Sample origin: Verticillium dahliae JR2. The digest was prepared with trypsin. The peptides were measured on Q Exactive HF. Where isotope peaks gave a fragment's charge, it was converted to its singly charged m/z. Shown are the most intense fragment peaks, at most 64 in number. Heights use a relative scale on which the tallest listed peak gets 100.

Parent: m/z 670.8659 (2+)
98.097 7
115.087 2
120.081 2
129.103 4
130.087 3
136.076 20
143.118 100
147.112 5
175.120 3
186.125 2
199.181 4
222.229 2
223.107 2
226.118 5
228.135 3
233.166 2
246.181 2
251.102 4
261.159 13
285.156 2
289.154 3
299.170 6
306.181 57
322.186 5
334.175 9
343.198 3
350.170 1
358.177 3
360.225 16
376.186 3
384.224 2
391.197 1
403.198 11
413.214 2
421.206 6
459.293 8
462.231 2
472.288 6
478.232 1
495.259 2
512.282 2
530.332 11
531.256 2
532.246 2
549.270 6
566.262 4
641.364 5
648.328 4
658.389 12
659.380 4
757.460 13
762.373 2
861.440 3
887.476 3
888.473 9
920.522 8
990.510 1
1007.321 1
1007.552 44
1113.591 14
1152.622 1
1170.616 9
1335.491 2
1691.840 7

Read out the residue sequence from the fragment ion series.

Precursor m/z 670.8659 at 2+ works out to 1339.717 Da neutral mass.

Stepping through the y ions from the C-terminus, beginning from water plus a proton (19.018):
y1 147.112: +128.094 = K
y2 246.181: +99.069 = V
y3 360.225: +114.044 = N
y4 459.293: +99.068 = V
y5 530.332: +71.039 = A
y6 658.389: +128.057 = Q
y7 757.460: +99.071 = V
y8 920.522: +163.062 = Y
y9 1007.552: +87.030 = S
y10 1170.616: +163.064 = Y
Between the last y ion and the whole peptide (MH+): 170.11 = L/I with the terminal +57.02

b series, reading in from the N-terminus, initial value a proton (1.007):
b2 334.175: +333.168 = perhaps F + W (order unknown)
b3 421.206: +87.031 = S

The matched peptide is [Carbamidomethyl]-LYSYVQAVNVK, calculated mass 1339.714 Da. Telling L from I takes more than these masses.

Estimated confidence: strong
Identified fragments: 147.112 = y1, 246.181 = y2, 360.225 = y3, 459.293 = y4, 530.332 = y5, 658.389 = y6, 757.460 = y7, 920.522 = y8, 1007.552 = y9, 1170.616 = y10, 334.175 = b2, 421.206 = b3, 129.103 = y1-H2O, 130.087 = y1-NH3, 343.198 = y3-NH3, 641.364 = y6-NH3, 403.198 = b3-H2O, 566.262 = b4-H2O, 143.118 = a1, 306.181 = a2, 223.107 = int(YS-CO), 228.135 = int(VQ), 251.102 = int(YS), 285.156 = int(AVN), 299.170 = int(VQA), 350.170 = int(SYV), 384.224 = int(AVNV), 391.197 = int(YVQ), 413.214 = int(QAVN), 478.232 = int(SYVQ), 136.076 = imm Y